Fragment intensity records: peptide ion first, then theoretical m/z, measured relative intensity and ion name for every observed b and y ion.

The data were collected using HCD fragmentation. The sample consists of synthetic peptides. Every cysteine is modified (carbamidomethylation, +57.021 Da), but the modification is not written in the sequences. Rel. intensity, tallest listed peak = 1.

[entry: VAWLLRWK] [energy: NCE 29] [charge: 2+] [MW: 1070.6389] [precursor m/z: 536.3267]
1) 147.113 (I=0.09) = y1
2) 171.113 (I=0.28) = b2
3) 333.192 (I=0.06) = y2
4) 357.192 (I=0.22) = b3
5) 451.274 (I=1.00) = y6^2+
6) 470.276 (I=0.05) = b4
7) 486.793 (I=0.49) = y7^2+
8) 489.293 (I=0.14) = y3
9) 602.377 (I=0.58) = y4
10) 715.461 (I=0.66) = y5
11) 739.461 (I=0.09) = b6
12) 901.541 (I=0.70) = y6
13) 925.541 (I=0.03) = b7
14) 972.578 (I=0.23) = y7

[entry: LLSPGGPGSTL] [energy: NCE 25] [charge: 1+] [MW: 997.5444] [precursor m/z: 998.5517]
1) 474.256 (I=0.21) = y5
2) 525.303 (I=0.02) = b6
3) 531.277 (I=0.08) = y6
4) 588.299 (I=0.02) = y7
5) 679.377 (I=0.03) = b8
6) 685.352 (I=1.00) = y8
7) 766.409 (I=0.08) = b9
8) 772.384 (I=0.39) = y9
9) 867.457 (I=0.07) = b10
10) 885.468 (I=0.01) = y10

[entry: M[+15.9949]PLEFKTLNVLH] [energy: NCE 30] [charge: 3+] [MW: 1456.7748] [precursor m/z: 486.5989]
1) 156.077 (I=1.00) = y1
2) 245.095 (I=0.12) = b2
3) 269.161 (I=0.26) = y2
4) 298.182 (I=0.04) = y5^2+
5) 348.706 (I=0.02) = y6^2+
6) 358.180 (I=0.10) = b3
7) 368.229 (I=0.08) = y3
8) 412.753 (I=0.09) = y7^2+
9) 432.220 (I=0.02) = b7^2+
10) 482.272 (I=0.32) = y4
11) 486.287 (I=0.36) = y8^2+
12) 487.222 (I=0.14) = b4
13) 550.809 (I=0.16) = y9^2+
14) 595.356 (I=0.22) = y5
15) 607.351 (I=0.22) = y10^2+
16) 634.291 (I=0.02) = b5
17) 655.877 (I=0.30) = y11^2+
18) 696.404 (I=0.26) = y6
19) 762.385 (I=0.02) = b6
20) 824.499 (I=0.05) = y7
21) 971.567 (I=0.05) = y8
22) 1100.610 (I=0.02) = y9

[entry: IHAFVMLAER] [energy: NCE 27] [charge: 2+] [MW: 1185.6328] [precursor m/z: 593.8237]
1) 175.119 (I=0.06) = y1
2) 251.150 (I=0.52) = b2
3) 322.187 (I=0.21) = b3
4) 375.199 (I=0.02) = y3
5) 469.256 (I=0.03) = b4
6) 488.283 (I=0.02) = y4
7) 537.282 (I=0.64) = y9^2+
8) 568.324 (I=0.03) = b5
9) 619.323 (I=0.10) = y5
10) 718.392 (I=0.12) = y6
11) 865.460 (I=0.31) = y7
12) 936.497 (I=1.00) = y8

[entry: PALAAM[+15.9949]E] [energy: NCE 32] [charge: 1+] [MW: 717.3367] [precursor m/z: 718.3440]
1) 169.097 (I=0.63) = b2
2) 282.181 (I=1.00) = b3
3) 295.096 (I=0.52) = y2
4) 353.218 (I=0.78) = b4
5) 366.133 (I=0.31) = y3
6) 424.255 (I=0.61) = b5
7) 437.170 (I=0.21) = y4
8) 550.254 (I=0.14) = y5
9) 571.291 (I=0.13) = b6